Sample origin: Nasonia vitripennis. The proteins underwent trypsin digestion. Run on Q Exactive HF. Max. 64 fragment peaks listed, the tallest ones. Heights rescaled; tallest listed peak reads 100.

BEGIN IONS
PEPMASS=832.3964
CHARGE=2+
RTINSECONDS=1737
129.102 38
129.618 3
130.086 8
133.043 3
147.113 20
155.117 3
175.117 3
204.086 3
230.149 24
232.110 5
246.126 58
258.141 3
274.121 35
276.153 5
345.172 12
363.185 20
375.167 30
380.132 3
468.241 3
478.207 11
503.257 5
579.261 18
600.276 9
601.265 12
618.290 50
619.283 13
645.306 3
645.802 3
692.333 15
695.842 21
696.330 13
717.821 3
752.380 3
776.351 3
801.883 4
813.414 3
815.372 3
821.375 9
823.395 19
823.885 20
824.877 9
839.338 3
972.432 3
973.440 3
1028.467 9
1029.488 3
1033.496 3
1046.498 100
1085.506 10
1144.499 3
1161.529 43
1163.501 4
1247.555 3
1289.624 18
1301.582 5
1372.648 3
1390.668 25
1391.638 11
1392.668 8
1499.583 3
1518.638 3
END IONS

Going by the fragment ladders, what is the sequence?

Precursor m/z 832.3964, charge 2+, neutral mass 1662.778 Da.

y ions: C-terminus first, starting mass water plus a proton (19.018):
y1 147.113: +128.095 = K
y2 276.153: +129.040 = E
y3 363.185: +87.032 = S
y4 478.207: +115.022 = D
y5 579.261: +101.054 = T
y6 692.333: +113.072 = L/I
y7 821.375: +129.042 = E
y9 1046.498: +225.123 = possibly P + Q
y10 1161.529: +115.031 = D
y11 1289.624: +128.095 = K
y12 1390.668: +101.044 = T
Last y -> MH+ (whole peptide): 273.12 = possibly C(+57.02) + L/I, or S + W

b series (read from the N-terminus; start 1.007, a proton):
b2 274.121: +273.114 = possibly C(+57.02) + L/I, or S + W
b3 375.167: +101.046 = T
b4 503.257: +128.090 = K
b5 618.290: +115.033 = D
b? 972.432: +354.142 = unidentified residues
b? 1301.582: +329.150 = unidentified residues
Subtract the last b ion from the whole peptide (MH+, less water): 344.19 = unidentified residues

Sequence with mass gaps: {273.114}TKD{225.123}ELTDSEK. Read L as L or I.

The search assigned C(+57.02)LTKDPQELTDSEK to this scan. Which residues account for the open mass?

- C(+57.02)L: calculated 273.115, observed 273.114
- PQ: calculated 225.111, observed 225.123
Its calculated mass is 1662.777 Da, and the precursor gives 1662.778.

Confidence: 99%
Assignments:
y1-H2O: 129.102
y1-NH3: 130.086
a1: 133.043
y1: 147.113
int. TK: 230.149
a2: 246.126
y2-H2O: 258.141
b2: 274.121
y2: 276.153
y3-H2O: 345.172
y3: 363.185
b3: 375.167
int. PQEL: 468.241
y4: 478.207
b4: 503.257
y5: 579.261
b5-H2O: 600.276
b5-NH3: 601.265
b5: 618.290
y11^2: 645.306
y11^2+i: 645.802
y6: 692.333
y12^2: 695.842
y13^2: 752.380
y7: 821.375
prec-H2O^2: 823.395
prec-NH3^2: 823.885
b8: 972.432
b8+i: 973.440
y9-NH3: 1029.488
y9: 1046.498
y10-NH3: 1144.499
y10: 1161.529
y11: 1289.624
b11: 1301.582
y12-H2O: 1372.648
y12: 1390.668